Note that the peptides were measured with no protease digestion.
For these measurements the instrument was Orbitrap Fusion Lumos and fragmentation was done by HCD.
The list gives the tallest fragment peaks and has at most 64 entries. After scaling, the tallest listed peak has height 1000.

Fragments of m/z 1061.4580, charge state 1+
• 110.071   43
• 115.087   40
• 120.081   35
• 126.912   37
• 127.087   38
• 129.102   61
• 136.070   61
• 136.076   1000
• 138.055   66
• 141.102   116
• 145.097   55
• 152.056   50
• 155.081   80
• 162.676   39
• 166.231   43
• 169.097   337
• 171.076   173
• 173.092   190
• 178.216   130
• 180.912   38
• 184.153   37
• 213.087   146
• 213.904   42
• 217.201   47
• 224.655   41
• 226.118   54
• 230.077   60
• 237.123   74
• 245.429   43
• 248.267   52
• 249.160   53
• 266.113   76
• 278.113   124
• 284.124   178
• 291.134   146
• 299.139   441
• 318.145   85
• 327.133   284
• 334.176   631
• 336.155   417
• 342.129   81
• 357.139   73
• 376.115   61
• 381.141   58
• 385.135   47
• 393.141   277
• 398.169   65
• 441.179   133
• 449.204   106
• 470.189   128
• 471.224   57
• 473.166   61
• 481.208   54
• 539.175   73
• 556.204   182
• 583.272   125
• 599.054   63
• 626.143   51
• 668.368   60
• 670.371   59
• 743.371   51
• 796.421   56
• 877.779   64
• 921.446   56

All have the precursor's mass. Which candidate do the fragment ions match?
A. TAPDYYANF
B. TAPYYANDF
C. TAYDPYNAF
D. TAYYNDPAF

D = TAYYNDPAF.

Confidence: 98%
Labelled peaks: 237.12 y2, 334.18 y3, 449.20 y4, 173.09 b2, 336.16 b3, 481.21 b4-H2O, 145.10 a2, 284.12 internal DPA, 393.14 internal YND, 398.17 internal AYY, 441.18 internal YYN, 556.20 internal YYND, 120.08 imm. F, 136.08 imm. Y